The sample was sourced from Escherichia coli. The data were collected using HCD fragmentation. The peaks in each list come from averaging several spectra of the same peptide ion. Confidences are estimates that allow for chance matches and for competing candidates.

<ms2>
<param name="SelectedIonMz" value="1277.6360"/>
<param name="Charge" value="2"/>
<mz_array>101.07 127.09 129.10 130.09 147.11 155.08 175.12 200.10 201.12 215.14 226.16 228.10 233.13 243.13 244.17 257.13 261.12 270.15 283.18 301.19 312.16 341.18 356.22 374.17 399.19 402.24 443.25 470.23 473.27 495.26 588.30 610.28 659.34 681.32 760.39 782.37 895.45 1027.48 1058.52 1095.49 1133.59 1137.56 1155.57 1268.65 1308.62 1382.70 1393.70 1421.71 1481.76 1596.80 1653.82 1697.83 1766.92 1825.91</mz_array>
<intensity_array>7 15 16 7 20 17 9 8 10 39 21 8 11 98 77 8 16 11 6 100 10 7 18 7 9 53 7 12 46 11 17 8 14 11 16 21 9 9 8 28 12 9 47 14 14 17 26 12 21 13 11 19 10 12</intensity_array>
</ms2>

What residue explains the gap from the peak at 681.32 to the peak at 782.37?
The residue mass of threonine (T) is 101.05, which matches the gap of 101.05.

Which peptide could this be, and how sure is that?
1) IELSSAQQTDVNLPYITADATGPK with a sodium ion in place of a proton (+21.982 Da) (unlocalised) - firm

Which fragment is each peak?
101.07: immonium Q, 127.09: int GP-CO, 129.10: y1-H2O, 130.09: y1-NH3, 147.11: y1, 155.08: int GP, 200.10: int AQ, 201.12: int LS, 215.14: a2, 226.16: y2-H2O, 233.13: int PY-CO, 243.13: b2, 244.17: y2, 257.13: int QQ, 261.12: int PY, 283.18: y3-H2O, 301.19: y3, 356.22: b3, 374.17: int SSAQ, 402.24: y4, 443.25: b4, 473.27: y5, 610.28: y6, 681.32: y7, 782.37: y8, 895.45: y9, 1058.52: y10, 1137.56: y11-H2O, 1155.57: y11, 1268.65: y12, 1382.70: y13, 1481.76: y14, 1596.80: y15, 1697.83: y16, 1825.91: y17

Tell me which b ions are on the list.
b2, b3 and b4.

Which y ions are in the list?
y1, y2, y3, y4, y5, y6, y7, y8, y9, y10, y11, y12, y13, y14, y15, y16 and y17.